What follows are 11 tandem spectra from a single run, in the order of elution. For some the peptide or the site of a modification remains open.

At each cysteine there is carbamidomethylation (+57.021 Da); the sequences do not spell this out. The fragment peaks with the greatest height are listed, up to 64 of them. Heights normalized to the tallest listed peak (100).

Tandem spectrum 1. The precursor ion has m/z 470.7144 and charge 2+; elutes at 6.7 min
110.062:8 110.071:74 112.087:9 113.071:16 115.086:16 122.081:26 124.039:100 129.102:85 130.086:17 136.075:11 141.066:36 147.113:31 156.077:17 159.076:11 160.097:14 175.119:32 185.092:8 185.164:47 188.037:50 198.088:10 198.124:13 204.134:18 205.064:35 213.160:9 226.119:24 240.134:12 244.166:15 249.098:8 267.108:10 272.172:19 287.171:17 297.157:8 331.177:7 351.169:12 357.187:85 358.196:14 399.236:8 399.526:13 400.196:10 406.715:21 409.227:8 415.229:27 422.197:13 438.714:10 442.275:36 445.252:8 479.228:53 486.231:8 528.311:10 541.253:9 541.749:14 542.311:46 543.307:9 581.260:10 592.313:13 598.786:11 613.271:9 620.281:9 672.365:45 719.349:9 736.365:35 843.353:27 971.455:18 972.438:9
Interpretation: GM[Oxidation]GSLGAM[Oxidation]GK [very strong, 99%]
Elemental formula: C36H65N11O14S2
Theoretical neutral mass: 939.4154 Da
Peak identities:
129.102	y1-H2O
130.086	y1-NH3
141.066	b2-CH4SO
147.113	y1
198.088	b3-CH4SO
204.134	y2
205.064	b2
287.171	y3-CH4SO
351.169	y3
415.229	y5-CH4SO
438.714	prec-CH4SO^2
479.228	y5
528.311	y6-CH4SO
592.313	y6
672.365	y8-CH4SO
736.365	y8

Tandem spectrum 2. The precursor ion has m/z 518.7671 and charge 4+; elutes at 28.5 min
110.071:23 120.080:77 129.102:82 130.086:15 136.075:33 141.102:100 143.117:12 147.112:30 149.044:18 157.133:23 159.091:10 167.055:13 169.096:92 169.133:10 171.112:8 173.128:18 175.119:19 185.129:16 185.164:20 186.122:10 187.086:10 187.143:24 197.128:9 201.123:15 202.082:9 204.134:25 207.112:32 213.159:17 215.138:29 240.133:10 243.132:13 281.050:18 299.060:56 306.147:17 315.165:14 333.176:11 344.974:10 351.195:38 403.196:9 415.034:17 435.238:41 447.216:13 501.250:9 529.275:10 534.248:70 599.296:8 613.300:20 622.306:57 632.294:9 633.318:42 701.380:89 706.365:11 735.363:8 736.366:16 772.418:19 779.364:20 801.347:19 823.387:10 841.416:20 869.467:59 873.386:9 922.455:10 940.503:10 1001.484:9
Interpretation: LEKGEFHPFTGPVVSNEGK [very strong, 99%]
Elemental formula: C94H142N24O29
Theoretical neutral mass: 2071.0375 Da
Peak identities:
110.071	imm(H)
120.080	imm(F)
129.102	y1-H2O
130.086	y1-NH3
147.112	y1
186.122	y2-H2O
204.134	y2
215.138	a2
243.132	b2
315.165	y3-H2O
333.176	y3
403.196	PFTG internal
447.216	y4
534.248	y5
613.300	b11-H2O^2
622.306	b11^2
633.318	y6
841.416	b7

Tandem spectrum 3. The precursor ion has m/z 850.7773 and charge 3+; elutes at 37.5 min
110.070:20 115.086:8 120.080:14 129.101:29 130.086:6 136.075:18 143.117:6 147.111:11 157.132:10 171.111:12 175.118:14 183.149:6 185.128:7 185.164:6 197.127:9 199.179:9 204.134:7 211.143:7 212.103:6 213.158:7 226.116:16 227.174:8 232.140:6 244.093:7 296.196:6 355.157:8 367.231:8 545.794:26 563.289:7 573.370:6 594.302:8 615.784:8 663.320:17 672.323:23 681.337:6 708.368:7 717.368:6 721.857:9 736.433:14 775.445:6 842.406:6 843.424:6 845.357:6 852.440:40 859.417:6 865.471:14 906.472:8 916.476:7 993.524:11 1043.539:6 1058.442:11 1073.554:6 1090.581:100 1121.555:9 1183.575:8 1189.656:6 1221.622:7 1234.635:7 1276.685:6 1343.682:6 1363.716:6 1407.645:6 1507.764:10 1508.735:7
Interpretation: LPNTHLVMHGSSSVPQEYLATIR [very strong, 99%]
Elemental formula: C112H180N32O34S
Theoretical neutral mass: 2549.3060 Da
Peak identities:
110.070	imm(H)
136.075	imm(Y)
157.132	LA-CO internal
175.118	y1
183.149	a2
185.128	LA internal
185.164	LV-CO internal
197.127	VP internal
211.143	b2
212.103	PN internal
213.158	LV internal
226.116	PQ internal
355.157	PQE internal
545.794	y9^2
563.289	b5
573.370	y5
594.302	b11^2
672.323	b13-H2O^2
681.337	b13^2
717.368	y13-NH3^2
721.857	b14-H2O^2
736.433	y6
775.445	b7
843.424	b16^2
865.471	y7
906.472	b8
993.524	y8
1043.539	b9
1073.554	y9-NH3
1090.581	y9
1189.656	y10
1276.685	y11
1363.716	y12
1507.764	y14

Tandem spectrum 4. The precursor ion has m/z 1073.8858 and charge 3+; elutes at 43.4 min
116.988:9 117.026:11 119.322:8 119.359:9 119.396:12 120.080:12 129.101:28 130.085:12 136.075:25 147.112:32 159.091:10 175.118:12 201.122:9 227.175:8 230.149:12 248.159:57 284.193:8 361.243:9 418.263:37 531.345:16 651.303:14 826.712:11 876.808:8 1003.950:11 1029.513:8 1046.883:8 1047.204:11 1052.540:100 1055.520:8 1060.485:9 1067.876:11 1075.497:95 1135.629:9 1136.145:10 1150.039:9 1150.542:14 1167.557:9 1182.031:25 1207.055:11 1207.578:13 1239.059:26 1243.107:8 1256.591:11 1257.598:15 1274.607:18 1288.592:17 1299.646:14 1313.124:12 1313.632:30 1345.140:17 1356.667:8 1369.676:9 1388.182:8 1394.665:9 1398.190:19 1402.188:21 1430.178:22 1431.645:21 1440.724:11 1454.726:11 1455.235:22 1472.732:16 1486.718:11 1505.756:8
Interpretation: SEM[Oxidation]LDENDRVVAQGLRPASYDNVLLGITK [strong, 90%]
Elemental formula: C137H227N39O48S
Theoretical neutral mass: 3218.6241 Da
Peak identities:
129.101	y1-H2O
130.085	y1-NH3
136.075	imm(Y)
147.112	y1
201.122	y4-NH3^2
230.149	y2-H2O
248.159	y2
284.193	LLG internal
361.243	y3
418.263	y4
531.345	y5
1052.540	prec-CH4SO^3
1067.876	prec-H2O^3
1135.629	y10
1182.031	b21^2
1239.059	b22^2
1288.592	b23^2
1345.140	b24^2
1430.178	b26^2
1486.718	b27^2

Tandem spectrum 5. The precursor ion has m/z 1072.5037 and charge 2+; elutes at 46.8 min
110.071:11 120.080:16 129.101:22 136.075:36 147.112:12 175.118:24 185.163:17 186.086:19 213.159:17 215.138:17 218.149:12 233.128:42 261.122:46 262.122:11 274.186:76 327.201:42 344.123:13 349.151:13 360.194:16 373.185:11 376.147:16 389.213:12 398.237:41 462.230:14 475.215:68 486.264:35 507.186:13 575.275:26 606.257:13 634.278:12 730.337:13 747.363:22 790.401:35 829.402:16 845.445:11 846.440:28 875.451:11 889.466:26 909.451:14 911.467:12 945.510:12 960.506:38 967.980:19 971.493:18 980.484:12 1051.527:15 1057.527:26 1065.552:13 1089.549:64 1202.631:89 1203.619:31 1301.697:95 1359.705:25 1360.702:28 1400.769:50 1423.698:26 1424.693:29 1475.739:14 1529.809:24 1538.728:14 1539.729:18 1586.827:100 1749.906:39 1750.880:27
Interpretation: MDPYVDPFQAAGGSMVM[Oxidation]IAK [weak, 55%] / MDPYVDPFQAAGGSM[Oxidation]VMIAK [very weak, 35%]
The peaks do not settle the modification site.
Peak identities for the first candidate:
120.080	imm(F)
129.101	y1-H2O
136.075	imm(Y)
147.112	y1
218.149	y2
344.123	b3
507.186	b4
606.257	b5
845.445	y9-CH4SO
909.451	y9
980.484	y10
1051.527	y11
1359.705	y14-CH4SO
1360.702	y14-CH4SO+i
1423.698	y14
1424.693	y14+i
1538.728	y15
1539.729	y15+i

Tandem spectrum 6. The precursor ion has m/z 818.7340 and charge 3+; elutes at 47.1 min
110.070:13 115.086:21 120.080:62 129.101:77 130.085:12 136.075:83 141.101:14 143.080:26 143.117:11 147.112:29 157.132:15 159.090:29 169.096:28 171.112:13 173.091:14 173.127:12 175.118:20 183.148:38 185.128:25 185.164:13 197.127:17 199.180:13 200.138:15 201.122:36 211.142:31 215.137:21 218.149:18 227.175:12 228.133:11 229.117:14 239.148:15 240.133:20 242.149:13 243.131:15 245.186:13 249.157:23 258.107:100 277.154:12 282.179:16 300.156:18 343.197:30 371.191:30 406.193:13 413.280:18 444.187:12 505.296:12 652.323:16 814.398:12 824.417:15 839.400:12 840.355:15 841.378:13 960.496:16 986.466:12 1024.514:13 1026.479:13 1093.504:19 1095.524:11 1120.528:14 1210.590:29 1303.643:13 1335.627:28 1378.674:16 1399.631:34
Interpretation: AADILWEQKPNYWIM[Oxidation]TEMAK [moderate, 75%] / AADILWEQKPNYWIMTEM[Oxidation]AK [very weak, 15%]
The peaks do not settle the modification site.
Peak identities for the first candidate:
115.086	a2
129.101	y1-H2O
130.085	y1-NH3
136.075	imm(Y)
143.080	b2
147.112	y1
159.090	imm(W)
200.138	y2-H2O
201.122	y2-NH3
218.149	y2
258.107	b3
300.156	ADI internal
343.197	a4
371.191	b4
444.187	WEQ internal
839.400	y7
1335.627	y11-CH4SO
1399.631	y11

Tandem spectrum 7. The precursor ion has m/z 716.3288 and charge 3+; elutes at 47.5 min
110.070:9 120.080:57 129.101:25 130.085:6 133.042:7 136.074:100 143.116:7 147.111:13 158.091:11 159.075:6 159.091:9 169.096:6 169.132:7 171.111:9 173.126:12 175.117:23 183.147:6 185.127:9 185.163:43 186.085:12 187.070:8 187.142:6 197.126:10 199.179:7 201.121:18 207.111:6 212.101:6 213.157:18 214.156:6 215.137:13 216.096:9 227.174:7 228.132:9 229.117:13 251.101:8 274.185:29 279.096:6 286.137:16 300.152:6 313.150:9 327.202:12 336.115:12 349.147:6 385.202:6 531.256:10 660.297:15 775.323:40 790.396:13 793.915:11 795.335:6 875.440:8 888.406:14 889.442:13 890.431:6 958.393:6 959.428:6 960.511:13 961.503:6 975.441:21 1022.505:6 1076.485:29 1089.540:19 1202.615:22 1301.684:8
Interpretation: YDGMITNYLTSLDENNQR [very strong, 99%]
Elemental formula: C90H139N25O34S
Theoretical neutral mass: 2145.9637 Da
Peak identities:
136.074	imm(Y)
158.091	y1-NH3
175.117	y1
251.101	a2
279.096	b2
336.115	b3
531.256	y4
660.297	y5
775.323	y6
795.335	b7
888.406	y7
958.393	b8
975.441	y8
1076.485	y9
Probable second peptide in the scan: LVNAYGEVVIEAVSKGEDVR (3+, m/z 716.38): b2 213.157, y2 274.185, b3 327.202, y7 790.396, y10 1089.540, y12 1301.684

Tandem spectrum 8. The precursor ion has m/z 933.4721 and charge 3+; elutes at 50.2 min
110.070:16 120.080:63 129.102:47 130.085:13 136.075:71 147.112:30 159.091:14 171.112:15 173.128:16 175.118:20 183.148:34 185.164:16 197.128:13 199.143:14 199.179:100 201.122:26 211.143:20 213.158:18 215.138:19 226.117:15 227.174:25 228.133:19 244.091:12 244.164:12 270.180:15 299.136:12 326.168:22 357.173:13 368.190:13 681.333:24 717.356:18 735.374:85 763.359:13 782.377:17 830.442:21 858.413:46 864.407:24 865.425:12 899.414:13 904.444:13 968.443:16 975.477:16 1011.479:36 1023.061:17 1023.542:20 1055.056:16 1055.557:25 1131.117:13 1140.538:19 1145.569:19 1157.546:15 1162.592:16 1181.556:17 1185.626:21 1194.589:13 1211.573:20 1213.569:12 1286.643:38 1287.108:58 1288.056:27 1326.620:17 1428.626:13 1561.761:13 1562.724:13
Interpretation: LIPIDQLAHEAGLTDAEFEPYGRDK [strong, 90%]
Elemental formula: C125H192N32O41
Theoretical neutral mass: 2797.3923 Da
Peak identities:
110.070	imm(H)
120.080	imm(F)
129.102	y1-H2O
130.085	y1-NH3
136.075	imm(Y)
147.112	y1
171.112	GL internal
183.148	IP-CO internal
197.128	LT-H2O internal
199.179	a2
211.143	IP internal
215.138	LT internal
227.174	b2
244.091	DQ internal
326.168	PID internal
357.173	IDQ internal
368.190	y6^2
717.356	y6-H2O
735.374	y6
864.407	y7
899.414	y16^2
1011.479	y8
1140.538	y9
1162.592	b21^2
1181.556	y21^2
1211.573	y10
1286.643	y23^2
1326.620	y11

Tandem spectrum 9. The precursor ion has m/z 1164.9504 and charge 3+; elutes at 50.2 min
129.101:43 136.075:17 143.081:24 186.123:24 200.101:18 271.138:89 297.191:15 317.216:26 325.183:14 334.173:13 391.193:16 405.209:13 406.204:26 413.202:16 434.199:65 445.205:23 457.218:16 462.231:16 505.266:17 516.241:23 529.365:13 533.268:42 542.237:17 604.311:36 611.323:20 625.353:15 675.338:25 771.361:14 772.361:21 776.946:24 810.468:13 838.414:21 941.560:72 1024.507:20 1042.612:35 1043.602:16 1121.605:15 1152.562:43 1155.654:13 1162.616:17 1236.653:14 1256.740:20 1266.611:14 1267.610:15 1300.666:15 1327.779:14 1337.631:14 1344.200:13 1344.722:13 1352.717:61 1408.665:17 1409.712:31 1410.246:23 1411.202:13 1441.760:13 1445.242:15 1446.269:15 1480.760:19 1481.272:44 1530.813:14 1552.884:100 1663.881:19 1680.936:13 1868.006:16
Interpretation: AAQYVAANPGQVCPAKWQPGAATLTPSLDLVGKI [strong, 90%]
Elemental formula: C157H250N42O46S
Theoretical neutral mass: 3491.8235 Da
Peak identities:
136.075	imm(Y)
143.081	b2
186.123	GK internal
200.101	AQ internal
271.138	b3
297.191	PAK internal
317.216	y3
334.173	YVA internal
391.193	QYV internal
405.209	YVAA internal
406.204	a4
413.202	PSLD internal
434.199	b4
457.218	CPAK internal
462.231	AQYV internal
516.241	b5-NH3
529.365	y5
533.268	b5
542.237	PGQVC internal
604.311	b6
611.323	PAKWQ internal
625.353	PSLDLV internal
675.338	b7
771.361	b8-H2O
772.361	b8-NH3
776.946	y16^2
941.560	y9
1042.612	y10
1152.562	b12-H2O
1256.740	y12
1267.610	b25-H2O^2
1327.779	y13
1344.200	y26-NH3^2
1352.717	y26^2
1445.242	y28^2
1480.760	y29^2
1481.272	y29^2+i
1552.884	y16
1680.936	y17

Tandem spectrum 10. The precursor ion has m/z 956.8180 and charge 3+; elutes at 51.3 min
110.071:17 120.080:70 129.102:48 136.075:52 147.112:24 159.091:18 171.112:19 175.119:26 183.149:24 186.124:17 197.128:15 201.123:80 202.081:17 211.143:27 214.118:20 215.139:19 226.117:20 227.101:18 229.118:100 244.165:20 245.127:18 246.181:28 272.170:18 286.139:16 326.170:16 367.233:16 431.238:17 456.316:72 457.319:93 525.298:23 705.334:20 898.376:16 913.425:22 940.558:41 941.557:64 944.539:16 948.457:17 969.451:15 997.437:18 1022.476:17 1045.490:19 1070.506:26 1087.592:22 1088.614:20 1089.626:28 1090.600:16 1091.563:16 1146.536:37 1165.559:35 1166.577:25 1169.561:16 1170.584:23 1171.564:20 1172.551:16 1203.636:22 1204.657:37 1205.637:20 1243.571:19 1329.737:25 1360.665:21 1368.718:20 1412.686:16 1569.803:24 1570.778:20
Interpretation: GPQGEVSM[Oxidation]HILPFVTITEEDGALHFK [strong, 90%]
Elemental formula: C129H198N32O40S
Theoretical neutral mass: 2867.4164 Da
Peak identities:
110.071	imm(H)
120.080	imm(F)
129.102	y1-H2O
147.112	y1
431.238	y3
1045.490	y9
1146.536	y10
1165.559	b11
1360.665	y12

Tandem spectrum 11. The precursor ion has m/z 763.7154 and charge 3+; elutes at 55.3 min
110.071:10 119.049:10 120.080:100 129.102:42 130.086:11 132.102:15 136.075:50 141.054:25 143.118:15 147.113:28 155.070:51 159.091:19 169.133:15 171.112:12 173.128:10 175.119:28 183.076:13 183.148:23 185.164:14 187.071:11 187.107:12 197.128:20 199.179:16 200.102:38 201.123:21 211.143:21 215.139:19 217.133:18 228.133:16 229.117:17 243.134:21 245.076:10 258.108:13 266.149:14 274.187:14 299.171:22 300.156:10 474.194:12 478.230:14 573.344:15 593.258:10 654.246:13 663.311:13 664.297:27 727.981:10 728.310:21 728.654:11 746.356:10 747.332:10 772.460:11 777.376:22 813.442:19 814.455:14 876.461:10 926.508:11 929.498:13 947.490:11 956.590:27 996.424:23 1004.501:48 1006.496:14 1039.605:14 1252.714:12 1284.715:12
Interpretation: AQVASISAADEEIGGLIADAMEK [strong, 90%]
Elemental formula: C96H161N25O37S
Theoretical neutral mass: 2288.1206 Da
Peak identities:
129.102	y1-H2O
130.086	y1-NH3
147.113	y1
183.076	b2-NH3
200.102	b2
299.171	b3
478.230	y4
593.258	y5
664.297	y6
777.376	y7
947.490	y9
1004.501	y10

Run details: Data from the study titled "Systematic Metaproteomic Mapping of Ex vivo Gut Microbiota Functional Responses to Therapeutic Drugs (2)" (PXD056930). Conditions of this sample: organism: human gut metagenome; material: feces (ex vivo cultured gut microbiota). Proteins were cut into peptides with trypsin. Recorded with HCD fragmentation (instrument: Orbitrap Exploris 480).